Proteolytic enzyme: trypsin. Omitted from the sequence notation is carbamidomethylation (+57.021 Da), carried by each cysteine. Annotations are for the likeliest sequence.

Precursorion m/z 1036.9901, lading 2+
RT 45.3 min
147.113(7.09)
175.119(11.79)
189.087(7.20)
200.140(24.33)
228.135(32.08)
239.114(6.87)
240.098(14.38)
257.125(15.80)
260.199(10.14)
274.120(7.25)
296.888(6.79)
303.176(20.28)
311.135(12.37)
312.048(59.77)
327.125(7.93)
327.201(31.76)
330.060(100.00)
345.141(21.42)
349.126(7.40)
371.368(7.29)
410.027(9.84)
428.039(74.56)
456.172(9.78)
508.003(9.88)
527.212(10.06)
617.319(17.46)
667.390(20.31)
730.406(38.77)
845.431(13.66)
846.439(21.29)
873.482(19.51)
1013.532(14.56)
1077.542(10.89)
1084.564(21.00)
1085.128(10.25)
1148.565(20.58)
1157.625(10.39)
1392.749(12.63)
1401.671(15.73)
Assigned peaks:
  147.113 y1
  189.087 a2
  257.125 internal AQG
  260.199 y2
  327.125 b3-H2O
  345.141 b3
  456.172 b4-NH3
  527.212 b5-NH3
  617.319 y5
  730.406 y6
  845.431 y7
  1401.671 y13
Potential peptides:
1) SEQQAQGADEAIDLNNELK - 0.90
PTMs: none | Elemental formula: C84H137N25O36 | Bond coverage: 7 of 18 | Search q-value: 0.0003 | Observed mass: 2071.966 Da